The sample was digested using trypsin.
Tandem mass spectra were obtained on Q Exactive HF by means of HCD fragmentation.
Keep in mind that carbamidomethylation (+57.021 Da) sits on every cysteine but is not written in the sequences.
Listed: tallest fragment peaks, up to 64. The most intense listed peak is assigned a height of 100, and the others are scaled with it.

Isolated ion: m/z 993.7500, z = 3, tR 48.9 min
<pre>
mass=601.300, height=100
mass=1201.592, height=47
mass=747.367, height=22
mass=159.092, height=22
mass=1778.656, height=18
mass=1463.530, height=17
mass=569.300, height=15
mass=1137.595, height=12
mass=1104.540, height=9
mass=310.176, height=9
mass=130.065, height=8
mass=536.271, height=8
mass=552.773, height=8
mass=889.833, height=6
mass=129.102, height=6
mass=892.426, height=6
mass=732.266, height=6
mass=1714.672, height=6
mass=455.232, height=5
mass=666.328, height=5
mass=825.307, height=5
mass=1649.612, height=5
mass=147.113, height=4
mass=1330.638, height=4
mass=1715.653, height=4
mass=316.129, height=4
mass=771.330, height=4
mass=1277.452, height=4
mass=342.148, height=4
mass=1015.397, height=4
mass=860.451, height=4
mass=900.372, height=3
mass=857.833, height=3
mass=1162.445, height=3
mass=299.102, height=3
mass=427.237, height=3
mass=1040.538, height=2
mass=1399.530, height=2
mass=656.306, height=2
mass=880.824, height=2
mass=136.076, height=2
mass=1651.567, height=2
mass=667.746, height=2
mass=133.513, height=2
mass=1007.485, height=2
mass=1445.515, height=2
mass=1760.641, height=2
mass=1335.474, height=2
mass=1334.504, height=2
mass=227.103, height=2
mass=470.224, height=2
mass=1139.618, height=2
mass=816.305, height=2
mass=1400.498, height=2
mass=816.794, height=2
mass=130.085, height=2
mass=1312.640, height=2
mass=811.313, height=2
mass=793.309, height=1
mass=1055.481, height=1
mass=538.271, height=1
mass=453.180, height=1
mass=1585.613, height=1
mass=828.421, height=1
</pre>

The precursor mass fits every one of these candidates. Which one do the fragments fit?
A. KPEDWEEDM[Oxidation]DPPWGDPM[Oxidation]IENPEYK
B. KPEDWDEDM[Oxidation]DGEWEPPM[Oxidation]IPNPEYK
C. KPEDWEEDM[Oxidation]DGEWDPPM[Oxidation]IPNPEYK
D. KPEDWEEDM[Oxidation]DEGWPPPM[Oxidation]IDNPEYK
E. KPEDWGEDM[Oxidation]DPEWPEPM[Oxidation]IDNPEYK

B

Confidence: 0.99
Annotation: y1-H2O (129.102), y1-NH3 (130.085), Imm-Y (136.076), y1 (147.113), Imm-W (159.092), b4-NH3++ (227.103), y2 (310.176), internal EW (316.129), internal PPM[Oxidation] (342.148), internal PPM[Oxidation]I (455.232), b4 (470.224), y4 (536.271), y9++ (552.773), y10-CH4SO++ (569.300), y10++ (601.300), b5 (656.306), internal PPM[Oxidation]IPN (666.328), b11++ (667.746), b12++ (732.266), y6 (747.367), b6 (771.330), b13-H2O++ (816.305), b13-NH3++ (816.794), b13++ (825.307), y7 (860.451), b14-H2O++ (880.824), b14++ (889.833), b7 (900.372), y8 (1007.485), b8 (1015.397), y9-CH4SO (1040.538), y9 (1104.540), y10-CH4SO (1137.595), b9 (1162.445), y10 (1201.592), b10 (1277.452), y11 (1330.638), b12-CH4SO (1399.530), b12-H2O (1445.515), b12 (1463.530), b13-CH4SO (1585.613), b13 (1649.612), b14-H2O (1760.641), b14 (1778.656)